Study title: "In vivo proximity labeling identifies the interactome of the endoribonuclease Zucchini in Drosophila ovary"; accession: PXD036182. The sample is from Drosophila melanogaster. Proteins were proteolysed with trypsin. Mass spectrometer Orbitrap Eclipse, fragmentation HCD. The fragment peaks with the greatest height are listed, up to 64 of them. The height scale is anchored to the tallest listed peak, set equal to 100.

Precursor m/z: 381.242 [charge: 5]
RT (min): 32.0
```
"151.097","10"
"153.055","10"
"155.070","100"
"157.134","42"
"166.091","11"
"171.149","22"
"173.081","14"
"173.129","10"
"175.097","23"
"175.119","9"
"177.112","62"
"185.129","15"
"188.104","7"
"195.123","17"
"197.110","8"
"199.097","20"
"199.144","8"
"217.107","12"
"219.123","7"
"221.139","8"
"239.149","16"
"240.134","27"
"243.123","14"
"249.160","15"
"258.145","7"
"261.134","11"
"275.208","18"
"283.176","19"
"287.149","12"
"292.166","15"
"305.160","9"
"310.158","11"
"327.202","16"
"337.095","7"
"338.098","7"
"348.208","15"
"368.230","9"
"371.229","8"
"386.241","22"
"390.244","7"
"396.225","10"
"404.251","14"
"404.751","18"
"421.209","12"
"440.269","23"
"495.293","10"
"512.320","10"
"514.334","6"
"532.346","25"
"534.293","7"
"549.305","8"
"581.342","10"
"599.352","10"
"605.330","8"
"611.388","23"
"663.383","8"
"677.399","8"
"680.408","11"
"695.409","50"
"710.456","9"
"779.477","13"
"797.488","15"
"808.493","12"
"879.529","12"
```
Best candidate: VVKVANVSLLALYKEKK (prob. 99%)
Molecular formula: C89H156N22O23
Calculated mass: 1901.1714 Da
Share of listed intensity explained: 34%
Bond coverage: 10 of 16
Organism: Drosophila melanogaster
Precursor neutral mass: 1901.174 Da
Order taken from the database: K3-N6
Fragment annotation: 171.149 = a2; 199.144 = b2; 275.208 = y2; 348.208 = y5++; 386.241 = y3-H2O; 390.244 = b8-H2O++; 404.251 = y3; 404.751 = y6++; 421.209 = int(YKE); 440.269 = y7++; 514.334 = y4-H2O; 532.346 = y4; 534.293 = int(LYKE); 549.305 = int(YKEK); 611.388 = b6; 677.399 = y5-H2O; 695.409 = y5; 710.456 = b7; 779.477 = b8-H2O; 797.488 = b8; 808.493 = y6; 879.529 = y7